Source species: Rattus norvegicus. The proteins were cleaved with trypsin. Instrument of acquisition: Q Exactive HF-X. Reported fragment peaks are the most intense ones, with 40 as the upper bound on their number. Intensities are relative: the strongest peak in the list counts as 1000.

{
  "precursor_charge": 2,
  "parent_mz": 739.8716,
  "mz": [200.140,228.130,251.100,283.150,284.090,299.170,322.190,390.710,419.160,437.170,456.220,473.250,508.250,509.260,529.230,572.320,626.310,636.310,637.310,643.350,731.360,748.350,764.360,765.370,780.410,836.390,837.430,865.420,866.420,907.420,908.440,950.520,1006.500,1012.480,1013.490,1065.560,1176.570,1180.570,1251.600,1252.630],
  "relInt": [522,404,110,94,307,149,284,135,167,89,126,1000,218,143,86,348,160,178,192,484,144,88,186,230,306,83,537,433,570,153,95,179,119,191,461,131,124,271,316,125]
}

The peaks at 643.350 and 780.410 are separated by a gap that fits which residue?
The residue mass of histidine (H) is 137.059, which matches the gap of 137.060.

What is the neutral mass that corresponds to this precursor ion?
Taking the proton mass 1.00728 off the m/z and then multiplying by 2 gives 1477.729 Da.

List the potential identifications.
1) NLADDLGHAVPNSR (confidence 99%)

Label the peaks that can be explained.
473.250 [y(4)], 572.320 [y(5)], 643.350 [y(6)], 780.410 [y(7)], 390.710 [y(7)^2], 837.430 [y(8)], 950.520 [y(9)], 1065.560 [y(10)], 1180.570 [y(11)], 1251.600 [y(12)], 626.310 [y(12)^2], 228.130 [b(2)], 299.170 [b(3)], 529.230 [b(5)], 836.390 [b(8)], 907.420 [b(9)], 1006.500 [b(10)], 456.220 [y(4)-NH3], 200.140 [a(2)], 731.360 [p-NH3^2]